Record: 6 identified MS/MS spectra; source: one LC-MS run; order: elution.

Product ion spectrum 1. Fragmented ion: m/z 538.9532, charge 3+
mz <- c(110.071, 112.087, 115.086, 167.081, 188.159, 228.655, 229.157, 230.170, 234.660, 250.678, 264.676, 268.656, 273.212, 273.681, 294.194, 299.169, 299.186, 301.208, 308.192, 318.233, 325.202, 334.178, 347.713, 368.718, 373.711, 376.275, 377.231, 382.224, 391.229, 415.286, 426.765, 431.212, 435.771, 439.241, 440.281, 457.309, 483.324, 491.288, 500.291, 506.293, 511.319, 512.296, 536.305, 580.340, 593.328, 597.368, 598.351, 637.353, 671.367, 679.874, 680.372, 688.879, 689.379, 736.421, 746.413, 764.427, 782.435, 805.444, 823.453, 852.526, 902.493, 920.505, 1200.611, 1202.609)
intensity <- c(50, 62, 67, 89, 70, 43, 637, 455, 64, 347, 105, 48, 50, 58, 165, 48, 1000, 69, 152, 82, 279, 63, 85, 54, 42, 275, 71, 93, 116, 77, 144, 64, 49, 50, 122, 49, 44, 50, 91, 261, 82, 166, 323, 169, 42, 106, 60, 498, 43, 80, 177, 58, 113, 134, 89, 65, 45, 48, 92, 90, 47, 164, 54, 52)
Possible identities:
- [TMT6plex]-ARAS[Phospho]PSVTC[Carbamidomethyl]K[TMT6plex] | 0.99
Mods: a TMT 6/10/11-plex tag on the N-terminus, phosphorylation on S4, carbamidomethylation on C9 and a TMT 6/10/11-plex tag on K10; Calculated mass: 1613.8366 Da; Protein match: Zinc finger protein 609 (ZNF609, O15014)
Ions assigned:
y1 +K[TMT6plex]: 376.275
y2 +C[Carbamidomethyl]: 536.305
y2++: 268.656
y3 +T: 637.353
y4 +V: 736.421
y4++: 368.718
y5 +S: 823.453
y6 +P: 920.505
b1 +[TMT6plex]-A: 301.208
b2 +R: 457.309
b2++: 229.157
b3++ +A: 264.676
y5-H2O: 805.444
y6-H2O: 902.493
b2-NH3: 440.281
b3-NH3: 511.319
b4-H3PO4: 597.368
b4-H3PO4++: 299.186
b5-H3PO4++: 347.713
b6-H3PO4++: 391.229
b6-H2O++: 431.212
b8-H3PO4++: 491.288
a1: 273.212
precursor-H3PO4+++: 506.293
imm. R-NH3: 112.087
intact tag: 230.170

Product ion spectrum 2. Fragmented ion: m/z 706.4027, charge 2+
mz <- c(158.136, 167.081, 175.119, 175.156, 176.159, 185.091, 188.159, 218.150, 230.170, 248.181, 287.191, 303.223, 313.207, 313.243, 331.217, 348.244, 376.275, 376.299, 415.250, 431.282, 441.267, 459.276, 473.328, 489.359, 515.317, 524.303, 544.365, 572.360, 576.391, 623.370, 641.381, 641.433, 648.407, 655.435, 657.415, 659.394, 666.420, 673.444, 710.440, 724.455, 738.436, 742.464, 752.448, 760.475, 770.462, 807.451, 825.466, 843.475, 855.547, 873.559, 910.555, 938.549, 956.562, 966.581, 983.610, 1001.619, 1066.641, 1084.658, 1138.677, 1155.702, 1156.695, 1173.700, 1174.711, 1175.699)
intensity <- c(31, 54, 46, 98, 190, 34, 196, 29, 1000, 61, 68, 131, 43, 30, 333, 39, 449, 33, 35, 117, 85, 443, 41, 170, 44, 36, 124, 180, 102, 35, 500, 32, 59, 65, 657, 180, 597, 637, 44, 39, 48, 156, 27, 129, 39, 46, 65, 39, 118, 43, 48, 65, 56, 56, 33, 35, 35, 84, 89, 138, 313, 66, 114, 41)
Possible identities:
- [TMT6plex]-TQLS[Phospho]PSIK[TMT6plex] | 0.99
Mods: a TMT 6/10/11-plex tag on the N-terminus, phosphorylation on S4 and a TMT 6/10/11-plex tag on K8; Calculated mass: 1410.7889 Da; Protein match: Biorientation of chromosomes in cell division protein 1-like 1 (BOD1L1, Q8NFC6)
Ions assigned:
y1 +K[TMT6plex]: 376.275
y2 +I: 489.359
y3 +S: 576.391
y4 +P: 673.444
b1 +[TMT6plex]-T: 331.217
b2 +Q: 459.276
b3 +L: 572.360
y4-H2O: 655.435
y5-H3PO4: 742.464
y6-H3PO4: 855.547
y7-H3PO4: 983.610
b2-H2O: 441.267
b4-H3PO4: 641.381
b5-H3PO4: 738.436
b6-H3PO4: 825.466
b7-H3PO4: 938.549
a1: 303.223
a2: 431.282
a3: 544.365
precursor-H3PO4++: 657.415
internal PS-H2O: 167.081
internal PS: 185.091
intact tag: 230.170

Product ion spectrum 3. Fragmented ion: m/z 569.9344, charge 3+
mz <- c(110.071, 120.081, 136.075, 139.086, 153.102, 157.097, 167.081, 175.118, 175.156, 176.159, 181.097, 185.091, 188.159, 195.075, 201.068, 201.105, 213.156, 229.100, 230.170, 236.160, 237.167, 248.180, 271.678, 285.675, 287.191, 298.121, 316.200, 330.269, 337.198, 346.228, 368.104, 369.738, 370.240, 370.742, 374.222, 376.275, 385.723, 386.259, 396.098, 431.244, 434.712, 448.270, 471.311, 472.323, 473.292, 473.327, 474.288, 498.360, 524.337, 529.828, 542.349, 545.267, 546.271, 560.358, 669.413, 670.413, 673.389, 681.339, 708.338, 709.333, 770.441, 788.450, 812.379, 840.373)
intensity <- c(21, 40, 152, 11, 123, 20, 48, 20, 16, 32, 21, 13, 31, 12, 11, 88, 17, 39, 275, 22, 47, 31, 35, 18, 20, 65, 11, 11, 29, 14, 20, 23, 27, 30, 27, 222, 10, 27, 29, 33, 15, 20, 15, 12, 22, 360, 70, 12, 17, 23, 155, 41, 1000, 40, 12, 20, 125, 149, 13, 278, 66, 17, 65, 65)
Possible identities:
- [TMT6plex]-GSGDYMPMS[Phospho]PK[TMT6plex] | 0.99
Mods: a TMT 6/10/11-plex tag on the N-terminus, phosphorylation on S9 and a TMT 6/10/11-plex tag on K11; Calculated mass: 1706.7815 Da; Protein match: Insulin receptor substrate 1 (IRS1, P35568)
Ions assigned:
y1 +K[TMT6plex]: 376.275
y2 +P: 473.327
y2++: 237.167
y5++ +PMS[Phospho]: 434.712
b1 +[TMT6plex]-G: 287.191
b2 +S: 374.222
b3 +G: 431.244
b4 +D: 546.271
b5 +Y: 709.333
b6 +M: 840.373
y3-H3PO4: 542.349
y3-H3PO4++: 271.678
y4-H3PO4: 673.389
y4-H3PO4++: 337.198
y5-H3PO4: 770.441
y5-H3PO4++: 385.723
a2: 346.228
a5: 681.339
a6: 812.379
internal MP-CO: 201.105
internal MP: 229.100
internal PMS[Phospho]: 396.098
imm. Y: 136.075
intact tag: 230.170

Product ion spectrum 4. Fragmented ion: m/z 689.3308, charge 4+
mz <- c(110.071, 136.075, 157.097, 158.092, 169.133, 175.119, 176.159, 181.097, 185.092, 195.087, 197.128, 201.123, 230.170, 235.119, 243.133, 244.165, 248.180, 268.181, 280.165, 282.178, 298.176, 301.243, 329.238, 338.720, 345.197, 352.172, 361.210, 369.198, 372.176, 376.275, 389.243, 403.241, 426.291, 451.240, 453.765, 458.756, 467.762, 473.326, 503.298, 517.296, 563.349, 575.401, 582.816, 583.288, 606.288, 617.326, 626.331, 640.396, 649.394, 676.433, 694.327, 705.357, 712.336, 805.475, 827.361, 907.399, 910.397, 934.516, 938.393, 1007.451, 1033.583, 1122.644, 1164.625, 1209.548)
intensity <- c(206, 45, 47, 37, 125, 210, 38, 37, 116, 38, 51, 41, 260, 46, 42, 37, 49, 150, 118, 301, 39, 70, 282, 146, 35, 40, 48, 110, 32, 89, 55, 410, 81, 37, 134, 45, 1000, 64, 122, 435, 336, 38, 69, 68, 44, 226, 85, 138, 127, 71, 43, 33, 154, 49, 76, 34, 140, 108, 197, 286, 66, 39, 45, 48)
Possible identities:
- [TMT6plex]-VPHLEEVMSPVTTPT[Phospho]DEDVGHR | 0.90
- [TMT6plex]-VPHLEEVMSPVTT[Phospho]PTDEDVGHR | 0.05
Mods: a TMT 6/10/11-plex tag on the N-terminus and phosphorylation on T15; Calculated mass: 2753.2935 Da; Protein match: Protein Aster-B (GRAMD1B, Q3KR37)
Ions assigned (best match):
y1 +R: 175.119
y3 +GH: 369.198
y5 +DV: 583.288
y6 +E: 712.336
y7 +D: 827.361
b1 +[TMT6plex]-V: 329.238
b2 +P: 426.291
b3 +H: 563.349
b3++: 282.178
b4 +L: 676.433
b4++: 338.720
b5 +E: 805.475
b5++: 403.241
b6 +E: 934.516
b6++: 467.762
b7 +V: 1033.583
b7++: 517.296
b8 +M: 1164.625
b8++: 582.816
b9++ +S: 626.331
y1-NH3: 158.092
y3-NH3: 352.172
y4-NH3: 451.240
y6-H2O: 694.327
y8-H3PO4: 910.397
y9-H3PO4: 1007.451
y11-H3PO4: 1209.548
b6-H2O++: 458.756
b9-H2O++: 617.326
a1: 301.243
internal VG: 157.097
internal PV-CO: 169.133
internal SP: 185.092
internal GH: 195.087
internal PV: 197.128
internal VT: 201.123
internal PH: 235.119
internal LE: 243.133
internal PVT-H2O: 280.165
internal PVT: 298.176
internal LEE: 372.176
internal PHLEE: 606.288
internal PHLEEV: 705.357
imm. H: 110.071
intact tag: 230.170

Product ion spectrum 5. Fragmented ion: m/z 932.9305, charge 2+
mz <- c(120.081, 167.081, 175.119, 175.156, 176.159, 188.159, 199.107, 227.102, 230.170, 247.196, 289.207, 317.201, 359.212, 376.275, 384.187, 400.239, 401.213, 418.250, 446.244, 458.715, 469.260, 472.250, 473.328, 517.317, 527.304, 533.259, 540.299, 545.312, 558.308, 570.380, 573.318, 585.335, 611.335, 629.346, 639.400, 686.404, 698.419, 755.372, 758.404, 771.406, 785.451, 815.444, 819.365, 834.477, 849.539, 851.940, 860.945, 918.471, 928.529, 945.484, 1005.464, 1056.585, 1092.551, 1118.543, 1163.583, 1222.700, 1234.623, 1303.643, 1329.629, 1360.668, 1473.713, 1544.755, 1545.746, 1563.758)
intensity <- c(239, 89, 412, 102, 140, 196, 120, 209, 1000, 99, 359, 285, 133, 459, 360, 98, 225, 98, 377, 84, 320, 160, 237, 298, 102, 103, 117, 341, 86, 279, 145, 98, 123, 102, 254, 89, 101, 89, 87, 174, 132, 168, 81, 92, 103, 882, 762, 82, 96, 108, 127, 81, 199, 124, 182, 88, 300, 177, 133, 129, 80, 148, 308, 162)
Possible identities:
- [TMT6plex]-SM[Oxidation]S[Phospho]AAFC[Carbamidomethyl]SLLAPER | 0.99
Mods: a TMT 6/10/11-plex tag on the N-terminus, oxidation on M2, phosphorylation on S3 and carbamidomethylation on C7; Calculated mass: 1863.8463 Da; Protein match: Ras and Rab interactor 1 (RIN1, Q13671)
Ions assigned:
y1 +R: 175.119
y3 +PE: 401.213
y4 +A: 472.250
y5 +L: 585.335
y6 +L: 698.419
y7 +S: 785.451
y8 +C[Carbamidomethyl]: 945.484
y9 +F: 1092.551
y10 +A: 1163.583
y11 +A: 1234.623
b1 +[TMT6plex]-S: 317.201
y3-NH3: 384.187
y12-H3PO4: 1303.643
b2-CH4SO: 400.239
b3-H3PO4: 533.259
a1: 289.207
imm. F: 120.081
intact tag: 230.170

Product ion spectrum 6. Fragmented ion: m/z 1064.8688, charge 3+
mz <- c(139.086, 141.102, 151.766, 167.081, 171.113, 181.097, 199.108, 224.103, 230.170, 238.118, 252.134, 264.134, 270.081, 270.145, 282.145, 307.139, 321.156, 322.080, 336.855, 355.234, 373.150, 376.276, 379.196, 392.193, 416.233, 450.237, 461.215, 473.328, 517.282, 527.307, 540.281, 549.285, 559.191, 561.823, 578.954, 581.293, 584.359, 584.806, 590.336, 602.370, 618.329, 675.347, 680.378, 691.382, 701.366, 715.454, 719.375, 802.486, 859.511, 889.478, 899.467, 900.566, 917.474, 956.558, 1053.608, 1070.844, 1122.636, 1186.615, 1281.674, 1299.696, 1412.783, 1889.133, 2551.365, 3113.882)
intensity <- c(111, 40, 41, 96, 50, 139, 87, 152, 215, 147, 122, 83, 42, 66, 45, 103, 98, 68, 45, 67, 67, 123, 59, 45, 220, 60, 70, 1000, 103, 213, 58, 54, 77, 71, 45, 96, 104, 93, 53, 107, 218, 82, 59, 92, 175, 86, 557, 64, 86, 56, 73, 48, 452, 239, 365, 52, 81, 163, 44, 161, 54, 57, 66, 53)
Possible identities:
- [TMT6plex]-ADTTTPTPTAILAPGS[Phospho]PAS[Phospho]PPGSLEPK[TMT6plex] | 0.98
Mods: a TMT 6/10/11-plex tag on the N-terminus, phosphorylation on S16, phosphorylation on S19 and a TMT 6/10/11-plex tag on K27; Calculated mass: 3191.5810 Da; Protein match: Bromodomain-containing protein 2 (BRD2, P25440)
Ions assigned:
y1 +K[TMT6plex]: 376.276
y2 +P: 473.328
y3 +E: 602.370
y4 +L: 715.454
y5 +S: 802.486
y6 +G: 859.511
y7 +P: 956.558
y8 +P: 1053.608
y8++: 527.307
b2 +[TMT6plex]-AD: 416.233
b3 +T: 517.282
b4 +T: 618.329
b5 +T: 719.375
b7 +PT: 917.474
b10 +PTA: 1186.615
b11 +I: 1299.696
b12 +L: 1412.783
y3-H2O: 584.359
y9-H3PO4: 1122.636
y9-H3PO4++: 561.823
b5-H2O: 701.366
b7-H2O: 899.467
b11-H2O: 1281.674
a4: 590.336
a5: 691.382
a7: 889.478
internal TP-CO: 171.113
internal TP-H2O: 181.097
internal TP: 199.108
internal PPG: 252.134
internal PTA: 270.145
internal PGS[Phospho]: 322.080
internal PPGSLE: 581.293
intact tag: 230.170

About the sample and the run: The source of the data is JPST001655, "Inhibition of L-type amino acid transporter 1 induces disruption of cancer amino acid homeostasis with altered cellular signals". Species: Homo sapiens. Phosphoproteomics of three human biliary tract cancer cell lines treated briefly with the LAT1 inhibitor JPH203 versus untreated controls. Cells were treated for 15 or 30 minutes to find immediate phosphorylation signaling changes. Protein digestion was performed with trypsin. For these measurements the instrument was Q Exactive.